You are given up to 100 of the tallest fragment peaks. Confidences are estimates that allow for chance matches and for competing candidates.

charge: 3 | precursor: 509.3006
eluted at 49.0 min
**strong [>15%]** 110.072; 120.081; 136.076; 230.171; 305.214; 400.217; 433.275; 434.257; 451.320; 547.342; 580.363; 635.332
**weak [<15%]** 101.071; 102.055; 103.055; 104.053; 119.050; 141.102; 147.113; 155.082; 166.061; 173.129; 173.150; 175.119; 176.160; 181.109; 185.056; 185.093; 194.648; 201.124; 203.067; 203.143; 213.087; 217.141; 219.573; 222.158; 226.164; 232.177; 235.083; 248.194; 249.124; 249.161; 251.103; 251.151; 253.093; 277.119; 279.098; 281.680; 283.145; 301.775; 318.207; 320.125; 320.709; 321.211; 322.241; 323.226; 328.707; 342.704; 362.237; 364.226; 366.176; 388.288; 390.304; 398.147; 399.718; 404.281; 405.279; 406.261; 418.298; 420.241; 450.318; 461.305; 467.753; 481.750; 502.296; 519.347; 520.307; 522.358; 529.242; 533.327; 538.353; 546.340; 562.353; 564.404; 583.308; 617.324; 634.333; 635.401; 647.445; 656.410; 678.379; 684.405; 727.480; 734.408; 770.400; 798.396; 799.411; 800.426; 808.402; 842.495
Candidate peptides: {"(+304.21)-EIHDYLK(+304.21)": 0.98}
PTMs: a TMTpro tag on the N-terminus and a TMTpro tag on K7 | Precursor mass error: +0.2 ppm | Share of listed intensity explained: 51% | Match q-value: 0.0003 | Source protein: Vacuolar protein sorting-associated protein 29 (VPS29, Q9STT2) | Order not shown by the fragments: none
Peak labels: 110.072 -> Imm-H | 451.320 -> y1 | 136.076 -> Imm-Y | 434.257 -> b1 | 547.342 -> b2 | 400.217 -> b4²⁺ | 305.214 -> intact tag | 564.404 -> y2 | 342.704 -> b3²⁺ | 253.093 -> internal HD | 102.055 -> Imm-E | 519.347 -> a2 | 406.261 -> a1 | 251.103 -> internal DY-CO | 842.495 -> y4 | 366.176 -> internal IHD | 251.151 -> internal IH | 684.405 -> b3 | 481.750 -> b5²⁺ | 279.098 -> internal DY | 656.410 -> a3 | 226.164 -> y1²⁺ | 529.242 -> internal IHDY

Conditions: The sample was obtained from Arabidopsis thaliana. Experimental condition: material: seedlings; medium: MS solid medium. Proteins were subjected to digestion with trypsin. MS instrument: Q Exactive HF | fragmentation: HCD.